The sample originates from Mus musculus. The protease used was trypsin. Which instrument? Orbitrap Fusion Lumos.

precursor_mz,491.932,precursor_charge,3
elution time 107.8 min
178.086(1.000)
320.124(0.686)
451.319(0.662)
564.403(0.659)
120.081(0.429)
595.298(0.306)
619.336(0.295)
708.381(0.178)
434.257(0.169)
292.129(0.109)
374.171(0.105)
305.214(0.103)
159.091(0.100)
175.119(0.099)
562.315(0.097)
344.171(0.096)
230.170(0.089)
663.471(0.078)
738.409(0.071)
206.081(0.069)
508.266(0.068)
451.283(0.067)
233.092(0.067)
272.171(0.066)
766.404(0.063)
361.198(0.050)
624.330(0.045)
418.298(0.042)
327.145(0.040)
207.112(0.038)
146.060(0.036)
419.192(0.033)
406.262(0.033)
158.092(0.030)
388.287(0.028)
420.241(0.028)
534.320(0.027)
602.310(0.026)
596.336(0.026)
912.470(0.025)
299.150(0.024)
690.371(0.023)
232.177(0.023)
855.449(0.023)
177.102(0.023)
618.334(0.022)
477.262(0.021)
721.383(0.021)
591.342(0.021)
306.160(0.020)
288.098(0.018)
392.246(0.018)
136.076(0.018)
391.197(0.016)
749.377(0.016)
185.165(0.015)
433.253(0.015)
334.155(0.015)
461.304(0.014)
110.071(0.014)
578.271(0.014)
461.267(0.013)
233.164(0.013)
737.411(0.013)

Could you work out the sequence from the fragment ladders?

The precursor's neutral mass is 1472.774 Da, given m/z 491.932 and charge 3+.

Take water plus a proton (19.018) as the start and read the y series from the C-terminus:
y1 175.119: +156.101 = R
y2 361.198: +186.079 = W
y3 508.266: +147.068 = F
y4 595.298: +87.032 = S
y5 708.381: +113.083 = L/I
y6 855.449: +147.068 = F
y7 912.470: +57.021 = G
Spacing between the final y ion and MH+: 561.31 = tentatively A + W, or E + Q, after taking off the terminal +304.21, order unknown

Reading the b ions from the N-terminus, with a proton (1.007) as the start:
b1 434.257: +433.250 = E with the terminal +304.21
b2 562.315: +128.058 = Q
b3 619.336: +57.021 = G
b4 766.404: +147.068 = F

Peptide match [+304.2071]-EQGFLSFWR; calc. mass 1472.774 Da. Caveat: nothing in these steps tells L from I.

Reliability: secure, 99%
Fragment annotation: 175.119: y1, 361.198: y2, 508.266: y3, 595.298: y4, 708.381: y5, 855.449: y6, 912.470: y7, 434.257: b1, 562.315: b2, 619.336: b3, 766.404: b4, 158.092: y1-NH3, 344.171: y2-NH3, 578.271: y4-NH3, 690.371: y5-H2O, 602.310: b3-NH3, 749.377: b4-NH3, 406.262: a1, 534.320: a2, 591.342: a3, 738.409: a4, 120.081: imm. F, 159.091: imm. W, 305.214: intact tag